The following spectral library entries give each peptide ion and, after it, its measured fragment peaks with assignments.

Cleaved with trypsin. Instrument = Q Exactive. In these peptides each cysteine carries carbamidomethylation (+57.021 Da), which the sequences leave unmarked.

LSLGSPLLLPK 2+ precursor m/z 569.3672
101.072(0.03)
102.055(0.09)
110.072(0.14)
120.081(0.46)
125.108(0.08)
128.108(0.02)
129.103(0.36) [y1-H2O]
130.087(0.16) [y1-NH3]
133.043(0.03)
136.076(0.15)
141.102(0.02)
145.061(0.06)
147.113(0.27) [y1]
155.118(0.09)
157.134(0.02)
171.113(0.14)
173.129(1.00) [a2]
183.113(0.11) [b2-H2O]
183.149(0.26)
185.092(0.05)
187.144(0.03)
197.128(0.02)
199.180(0.02)
201.124(0.48) [b2]
204.133(0.10)
211.144(0.41)
213.087(0.08)
213.124(0.03)
215.139(0.08)
224.103(0.06) [GSP-H2O internal]
226.156(0.16) [y2-H2O]
227.175(0.03)
229.119(0.03)
232.074(0.03)
240.134(0.02) [SLG-H2O internal]
242.112(0.06) [GSP internal]
244.166(0.81) [y2]
258.145(0.14) [SLG internal]
268.166(0.02)
270.109(0.03)
280.166(0.02) [SPL-H2O internal]
283.140(0.02)
285.228(0.07)
296.106(0.03)
296.196(0.08) [b3-H2O]
298.176(0.10) [SPL internal]
303.204(0.02)
309.158(0.03)
312.155(0.06)
319.161(0.10)
324.228(0.56) [PLL internal]
327.168(0.04)
337.185(0.03)
355.197(0.16) [LGSP internal]
357.249(0.24) [y3]
366.238(0.03)
383.193(0.04)
383.268(0.03)
398.203(0.07)
401.204(0.03)
409.315(0.10)
411.258(0.13) [SPLL internal]
416.214(0.29)
416.286(0.04)
423.260(0.07)
425.237(0.02)
427.230(0.03)
437.312(0.16) [PLLL internal]
440.285(0.08)
443.693(0.02)
450.272(0.14)
455.334(0.04)
468.280(0.45)
470.334(0.11) [y4]
472.240(0.05)
506.334(0.04)
509.308(0.02)
519.288(0.02)
520.281(0.03)
524.341(0.06)
536.349(0.05)
537.302(0.03) [b6-H2O]
543.274(0.03)
553.368(0.08)
563.358(0.19)
581.367(0.28)
628.363(0.09)
650.382(0.08) [b7-H2O]
653.398(0.07)
669.393(0.02)
680.470(0.38) [y6]
749.493(0.05) [y7-H2O]
763.468(0.04) [b8-H2O]
767.500(0.05) [y7]
806.514(0.03) [y8-H2O]
824.530(0.34) [y8]
833.717(0.02)
841.036(0.02)
937.601(0.13) [y9]
1024.636(0.13) [y10]
ID confidence: 0.99

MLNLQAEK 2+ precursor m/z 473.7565
101.070(0.14) [imm Q]
102.056(0.06) [imm E]
104.053(0.62) [imm M]
110.072(0.01)
124.112(0.03)
129.066(0.02)
129.103(0.72) [y1-H2O]
130.086(0.15) [y1-NH3]
132.048(0.01)
136.076(0.02)
141.102(0.02)
147.113(0.23) [y1]
155.082(0.02)
155.119(0.01)
169.134(0.03)
172.116(0.65)
173.092(0.02) [AE-CO internal]
175.119(0.01)
182.092(0.02)
183.114(0.06)
183.150(0.05)
185.165(0.02)
199.180(0.01)
200.104(0.06) [QA internal]
200.140(0.18) [LN-CO internal]
201.087(0.01) [AE internal]
211.107(0.03)
211.144(0.04)
217.137(1.00) [a2]
219.133(0.02)
222.122(0.01)
226.118(0.03)
228.134(0.19) [LN internal]
240.134(0.09)
242.150(0.08) [LQ internal]
243.133(0.01)
245.133(0.10) [b2]
245.158(0.01)
258.145(0.18) [y2-H2O]
261.228(0.01)
270.149(0.01)
276.156(0.08) [y2]
296.194(0.01)
311.136(0.02) [QAE-H2O internal]
311.171(0.02)
313.187(0.02) [LQA internal]
324.227(0.02)
329.145(0.05) [QAE internal]
339.165(0.06)
341.182(0.01)
341.219(0.05) [LNL internal]
347.194(0.25) [y3]
356.193(0.15) [NLQ internal]
359.175(0.04) [b3]
360.914(0.03)
378.925(0.09)
389.237(0.02)
410.204(0.02)
427.230(0.07) [NLQA internal]
442.859(0.03)
457.243(0.08) [y4-H2O]
458.227(0.15) [y4-NH3]
487.252(0.02)
488.320(0.01)
502.320(0.01)
506.413(0.01)
539.239(0.01)
556.271(0.02)
570.886(0.01)
588.336(0.13) [y5]
598.319(0.02)
599.378(0.02)
603.302(0.01)
685.356(0.06) [y6-NH3]
686.345(0.02)
702.378(0.31) [y6]
713.349(0.02)
798.424(0.02)
815.461(0.13) [y7]
860.902(0.02)
ID confidence: 0.99

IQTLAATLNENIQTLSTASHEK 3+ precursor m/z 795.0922
101.071(0.19) [imm Q]
102.056(0.06) [imm E]
104.053(0.05)
110.072(0.24) [imm H]
117.053(0.04)
120.081(0.17)
126.092(0.13)
129.066(0.06)
129.103(0.31) [y1-H2O]
131.119(0.62)
136.076(0.17)
143.082(0.15) [AA internal]
147.113(0.10) [y1]
166.086(0.06)
169.134(0.06)
172.065(0.06)
173.092(0.07) [AT internal]
175.119(0.16)
183.149(0.08)
185.129(0.10) [LA internal]
187.145(0.45) [TL-CO internal]
195.074(0.05)
197.128(0.07) [TL-H2O internal]
200.140(0.06) [LN-CO internal]
208.097(0.11)
211.108(0.05)
211.143(0.05)
213.089(0.05)
213.161(0.06)
215.140(0.40) [TL internal]
216.098(0.05) [NE-CO internal]
225.099(0.08) [SH internal]
225.124(0.35) [b2-NH3]
226.083(0.06) [NE-H2O internal]
226.119(0.15) [AAT-H2O internal]
228.135(0.18) [LN internal]
230.114(0.15) [QT internal]
242.151(1.00) [b2]
244.093(0.28) [NE internal]
244.130(0.16) [AAT internal]
258.145(0.07) [y2-H2O]
267.108(0.10) [HE internal]
268.168(0.11) [TLA-H2O internal]
284.948(0.05)
286.176(0.16) [TLA internal]
299.170(0.10)
308.160(0.13)
311.213(0.06)
313.190(0.05)
325.188(0.40) [b3-H2O]
329.183(0.06) [TLN internal]
339.204(0.11)
340.155(0.05)
343.198(0.37) [b3]
347.105(0.06)
354.141(0.05) [SHE internal]
357.215(0.05) [TLAA internal]
358.134(0.08) [NEN internal]
396.224(0.05)
400.221(0.06) [ATLN internal]
413.215(0.25) [y3]
422.245(0.05)
423.198(0.10)
427.303(0.20)
443.038(0.15)
443.091(0.05)
500.246(0.38) [y4]
502.246(0.07)
529.270(0.08)
571.283(0.22) [y5]
607.274(0.05)
664.371(0.06)
666.761(0.12)
667.321(0.05)
672.328(0.21) [y6]
739.322(0.11)
741.374(0.05)
759.367(0.55) [y7]
872.444(0.17) [y8]
973.491(0.63) [y9]
1084.534(0.20) [y10-NH3]
1101.543(0.26) [y10]
1102.561(0.13)
1214.637(0.16) [y11]
1780.418(0.10)
2264.900(0.11)
ID confidence: 0.99